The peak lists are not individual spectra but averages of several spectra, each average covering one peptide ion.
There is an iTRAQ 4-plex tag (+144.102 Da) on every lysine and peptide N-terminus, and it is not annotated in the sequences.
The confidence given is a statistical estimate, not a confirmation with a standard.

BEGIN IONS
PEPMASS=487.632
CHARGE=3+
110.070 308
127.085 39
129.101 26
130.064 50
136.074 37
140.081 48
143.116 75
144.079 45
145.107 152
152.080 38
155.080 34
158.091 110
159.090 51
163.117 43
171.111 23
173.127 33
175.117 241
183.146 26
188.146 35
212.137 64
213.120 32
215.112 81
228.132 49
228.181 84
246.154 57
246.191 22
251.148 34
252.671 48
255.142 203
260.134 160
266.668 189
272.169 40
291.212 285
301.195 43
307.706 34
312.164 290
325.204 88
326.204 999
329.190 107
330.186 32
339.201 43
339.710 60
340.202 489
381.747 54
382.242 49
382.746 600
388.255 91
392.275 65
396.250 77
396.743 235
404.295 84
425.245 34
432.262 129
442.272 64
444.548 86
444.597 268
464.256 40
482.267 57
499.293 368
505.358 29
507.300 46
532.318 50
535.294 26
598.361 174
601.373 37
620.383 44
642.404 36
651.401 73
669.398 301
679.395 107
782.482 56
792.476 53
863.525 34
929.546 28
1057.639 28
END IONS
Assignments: 175.117 (y1); 272.169 (y2); 329.190 (y3); 442.272 (y4); 499.293 (y5); 598.361 (y6); 669.398 (y7); 782.482 (y8); 929.546 (y9); 601.373 (y10++); 260.134 (b1); 266.668 (b2++); 679.395 (b3); 340.202 (b3++); 792.476 (b4); 396.743 (b4++); 432.262 (b5++); 158.091 (y1-NH3); 255.142 (y2-NH3); 312.164 (y3-NH3); 425.245 (y4-NH3); 482.267 (y5-NH3); 651.401 (a3); 127.085 (int. GP-CO); 143.116 (int. AV-CO); 155.080 (int. GP); 171.111 (int. AV); 228.132 (int. AVG); 145.107 (cleaved tag)
Top hit: DKFIAVGLGPR
Est. probability: 99%
Modified residues: only the fixed ones
Molecular formula: C62[13C]6H113N17[15N]2O16
Calculated mass: 1459.8755 Da
Bonds covered: 10 of 10
Protein: Thylakoid lumenal 29 kDa protein, chloroplastic (TL29, P82281)
Residues: 257-267
Organism: Arabidopsis thaliana

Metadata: In terms of species, the sample is from Arabidopsis thaliana. Ions fragmented via HCD.